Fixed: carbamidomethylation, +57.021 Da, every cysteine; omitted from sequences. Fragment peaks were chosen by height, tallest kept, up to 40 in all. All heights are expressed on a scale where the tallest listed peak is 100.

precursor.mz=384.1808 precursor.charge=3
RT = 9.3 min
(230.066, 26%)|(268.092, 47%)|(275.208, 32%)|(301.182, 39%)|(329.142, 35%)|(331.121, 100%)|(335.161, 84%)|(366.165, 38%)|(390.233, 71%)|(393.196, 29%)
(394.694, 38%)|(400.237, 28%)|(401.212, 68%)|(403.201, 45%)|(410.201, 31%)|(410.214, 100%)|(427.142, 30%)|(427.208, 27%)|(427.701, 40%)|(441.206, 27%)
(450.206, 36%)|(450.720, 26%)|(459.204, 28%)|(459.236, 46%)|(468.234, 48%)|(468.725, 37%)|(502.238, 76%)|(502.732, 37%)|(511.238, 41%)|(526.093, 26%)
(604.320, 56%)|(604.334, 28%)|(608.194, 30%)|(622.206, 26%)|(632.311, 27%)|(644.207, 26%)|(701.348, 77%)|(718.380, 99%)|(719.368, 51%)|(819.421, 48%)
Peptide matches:
1. ESDTNDVDKK - firm, 99%
Matched intensity: 39%; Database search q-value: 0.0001; Species: Candidatus Lokiarchaeum; Measured neutral mass: 1149.521 Da; Residues whose order the peaks leave open: S2-D3, D6-V7
Marked peaks: 275.208 (y2) | 390.233 (y3) | 401.212 (y7-H2O^2+) | 410.214 (y7^2+) | 502.238 (y9-H2O^2+) | 502.732 (y9-NH3^2+) | 511.238 (y9^2+) | 604.334 (y5) | 644.207 (b6-H2O) | 701.348 (y6-NH3) | 718.380 (y6) | 819.421 (y7)

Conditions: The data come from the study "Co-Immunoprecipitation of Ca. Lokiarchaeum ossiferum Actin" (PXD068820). Sample: Candidatus Lokiarchaeum ossiferum. Sample details: material: formaldehyde-crosslinked cell lysate; treatment: anti-Lokiactin antibody pull-down; extract: immunoprecipitation, on-bead digest. Protein digestion was performed with trypsin. The mass spectrometer was timsTOF HT.